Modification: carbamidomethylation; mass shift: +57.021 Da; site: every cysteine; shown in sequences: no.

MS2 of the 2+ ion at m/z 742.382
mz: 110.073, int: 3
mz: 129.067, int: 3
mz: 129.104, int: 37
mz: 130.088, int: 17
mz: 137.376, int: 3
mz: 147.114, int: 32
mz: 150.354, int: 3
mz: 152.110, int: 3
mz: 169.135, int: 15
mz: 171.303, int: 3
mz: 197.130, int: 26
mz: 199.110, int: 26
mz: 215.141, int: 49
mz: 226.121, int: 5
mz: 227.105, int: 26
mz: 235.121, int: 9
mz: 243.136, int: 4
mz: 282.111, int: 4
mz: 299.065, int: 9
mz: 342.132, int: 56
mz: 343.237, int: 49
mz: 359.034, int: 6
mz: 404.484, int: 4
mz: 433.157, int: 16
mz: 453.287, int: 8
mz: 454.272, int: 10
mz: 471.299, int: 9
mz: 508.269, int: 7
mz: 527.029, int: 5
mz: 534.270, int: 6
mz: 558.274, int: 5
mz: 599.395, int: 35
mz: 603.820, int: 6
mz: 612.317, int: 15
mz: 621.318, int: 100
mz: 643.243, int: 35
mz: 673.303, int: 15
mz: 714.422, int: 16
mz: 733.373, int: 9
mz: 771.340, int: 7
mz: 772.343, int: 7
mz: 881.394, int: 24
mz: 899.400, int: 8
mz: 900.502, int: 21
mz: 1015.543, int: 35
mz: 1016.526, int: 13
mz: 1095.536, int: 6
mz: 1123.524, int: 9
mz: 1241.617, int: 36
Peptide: ELPEDWDKQPVK (confident)
Mods: none
Calculated monoisotopic mass: 1482.7355 Da
Share of listed intensity explained: 78%
Cleavages seen: 8 of 11
Protein match: Protein disulfide-isomerase (P4HB, P07237)
Location: 359-370
Organism: Homo sapiens
Neutral mass: 1482.749 Da
Residues the ladder does not order: E1-L2, P3-E4, P10-V11
Annotation:
621.318: y10^2
342.132: internal PED
215.141: a2
343.237: y3
129.104: y1-H2O
1241.617: y10
599.395: y5
643.243: internal PEDWD
147.114: y1
199.110: internal PE-CO
197.130: internal PV
227.105: internal PE
900.502: y7
130.088: y1-NH3
714.422: y6
169.135: internal PV-CO
612.317: y10-H2O^2
454.272: y4-NH3
471.299: y4
733.373: p-H2O^2
1123.524: b9-H2O
453.287: y4-H2O
508.269: y8^2
772.343: internal PEDWDK iso1
771.340: internal PEDWDK
558.274: internal WDKQ
226.121: internal QP
243.136: b2

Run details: Sample origin: Homo sapiens. The technique used to fragment the peptides was HCD.